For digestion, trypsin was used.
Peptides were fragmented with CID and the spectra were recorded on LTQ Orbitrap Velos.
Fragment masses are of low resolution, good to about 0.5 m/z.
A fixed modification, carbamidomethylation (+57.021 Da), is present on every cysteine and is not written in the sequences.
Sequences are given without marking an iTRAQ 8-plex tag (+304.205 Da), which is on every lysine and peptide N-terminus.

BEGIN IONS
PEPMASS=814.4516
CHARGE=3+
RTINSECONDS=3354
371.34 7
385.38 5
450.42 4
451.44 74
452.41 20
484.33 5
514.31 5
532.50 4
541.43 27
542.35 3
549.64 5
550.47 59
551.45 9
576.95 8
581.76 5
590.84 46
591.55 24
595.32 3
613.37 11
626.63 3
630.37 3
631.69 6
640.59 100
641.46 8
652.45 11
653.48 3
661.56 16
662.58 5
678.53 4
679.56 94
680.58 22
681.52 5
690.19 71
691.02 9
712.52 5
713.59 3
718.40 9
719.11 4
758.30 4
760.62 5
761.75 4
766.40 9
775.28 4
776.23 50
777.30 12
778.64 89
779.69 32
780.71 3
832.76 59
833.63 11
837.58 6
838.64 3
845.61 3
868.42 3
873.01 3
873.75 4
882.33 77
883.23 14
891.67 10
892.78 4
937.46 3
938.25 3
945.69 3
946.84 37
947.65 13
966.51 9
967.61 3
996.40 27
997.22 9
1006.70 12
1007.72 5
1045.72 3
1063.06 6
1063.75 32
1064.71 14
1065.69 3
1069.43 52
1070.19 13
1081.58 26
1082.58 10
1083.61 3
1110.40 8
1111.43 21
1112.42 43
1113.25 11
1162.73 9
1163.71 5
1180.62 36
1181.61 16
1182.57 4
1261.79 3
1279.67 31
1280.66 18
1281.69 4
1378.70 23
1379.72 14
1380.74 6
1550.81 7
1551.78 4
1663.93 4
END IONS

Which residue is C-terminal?
Lysine [K].

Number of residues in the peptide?
It contains 17 residues.

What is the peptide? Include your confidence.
{"M[+15.9949]SINAEDVVVGDLVEVK": 0.99}

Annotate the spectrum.
y1 451.44, y2 550.47, y3 679.56, y4 778.64, y5 891.67, y6 1006.70, y7 1063.75, y8 1162.73, b3 652.45, b4 766.40, b5 837.58, b6 966.51, b7 1081.58, b7^2+ 541.43, b8 1180.62, b8^2+ 590.84, b9 1279.67, b9^2+ 640.59, b10 1378.70, b10^2+ 690.19, b11^2+ 718.40, b12 1550.81, b12^2+ 776.23, b13 1663.93, b13^2+ 832.76, b14^2+ 882.33, b15^2+ 946.84, b16^2+ 996.40, y3-18 661.56, y4-18 760.62, y7-18 1045.72, b14-18^2+ 873.01, y2 iso1 551.45, b3 iso1 653.48, y3 iso1 680.58, y4 iso1 779.69, y5 iso1 892.78, b6 iso1 967.61, y6 iso1 1007.72, y7 iso1 1064.71, b7 iso1 1082.58, y8 iso1 1163.71, b8 iso1 1181.61, b9 iso1 1280.66, b10 iso1 1379.72, b12 iso1 1551.78

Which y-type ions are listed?
y1, y2, y3, y4, y5, y6, y7 and y8.

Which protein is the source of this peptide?
Sodium/potassium-transporting ATPase subunit alpha-1 (Atp1a1, P06685, Rattus norvegicus), residues 178 to 194.